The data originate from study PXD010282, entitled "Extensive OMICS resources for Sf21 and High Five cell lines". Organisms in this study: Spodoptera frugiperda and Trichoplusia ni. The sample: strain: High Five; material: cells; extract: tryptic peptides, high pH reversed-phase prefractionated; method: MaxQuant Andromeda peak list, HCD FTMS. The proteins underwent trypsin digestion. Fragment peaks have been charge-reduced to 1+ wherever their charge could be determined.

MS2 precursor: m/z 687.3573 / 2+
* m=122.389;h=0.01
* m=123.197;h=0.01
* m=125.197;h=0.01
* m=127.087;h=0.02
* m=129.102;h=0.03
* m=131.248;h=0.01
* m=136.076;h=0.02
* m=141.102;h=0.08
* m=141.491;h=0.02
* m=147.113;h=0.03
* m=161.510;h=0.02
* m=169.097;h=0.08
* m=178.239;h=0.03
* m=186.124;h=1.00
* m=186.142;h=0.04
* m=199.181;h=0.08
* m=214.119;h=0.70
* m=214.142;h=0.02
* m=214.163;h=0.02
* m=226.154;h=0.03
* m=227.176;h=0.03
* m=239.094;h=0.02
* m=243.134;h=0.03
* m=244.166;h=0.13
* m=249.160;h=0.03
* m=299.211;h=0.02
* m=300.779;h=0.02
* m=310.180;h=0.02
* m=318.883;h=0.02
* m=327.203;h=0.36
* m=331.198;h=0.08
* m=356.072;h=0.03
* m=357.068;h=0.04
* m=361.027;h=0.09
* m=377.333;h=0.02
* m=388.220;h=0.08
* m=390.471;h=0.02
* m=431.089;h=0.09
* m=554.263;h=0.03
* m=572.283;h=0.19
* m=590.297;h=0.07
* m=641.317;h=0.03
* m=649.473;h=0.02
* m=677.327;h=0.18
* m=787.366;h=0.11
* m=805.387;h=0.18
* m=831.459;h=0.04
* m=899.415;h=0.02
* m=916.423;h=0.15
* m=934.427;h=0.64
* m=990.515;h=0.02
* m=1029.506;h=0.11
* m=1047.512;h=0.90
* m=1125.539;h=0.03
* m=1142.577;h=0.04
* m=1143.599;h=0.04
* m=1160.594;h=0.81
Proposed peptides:
1. NVILEQSW[+15.9949]GSPK (0.90)
Modified residues: oxidation on W8 | Formula: C61H96N16O20 | Precursor error: +1.0 ppm | Matched intensity: 84% | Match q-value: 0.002 | Neutral mass: 1372.700 Da | Order not shown by the fragments: N1-V2
Matched peaks: 129.102 (y1-H2O); 147.113 (y1); 186.124 (a2); 199.181 (int IL-CO); 214.119 (b2); 226.154 (y2-H2O); 227.176 (int IL); 243.134 (int LE); 244.166 (y2); 299.211 (a3); 310.180 (b3-NH3); 327.203 (b3); 331.198 (y3); 388.220 (y4); 572.283 (y5-H2O); 590.297 (y5); 677.327 (y6); 805.387 (y7); 916.423 (y8-H2O); 934.427 (y8); 1029.506 (y9-H2O); 1047.512 (y9); 1142.577 (y10-H2O); 1160.594 (y10)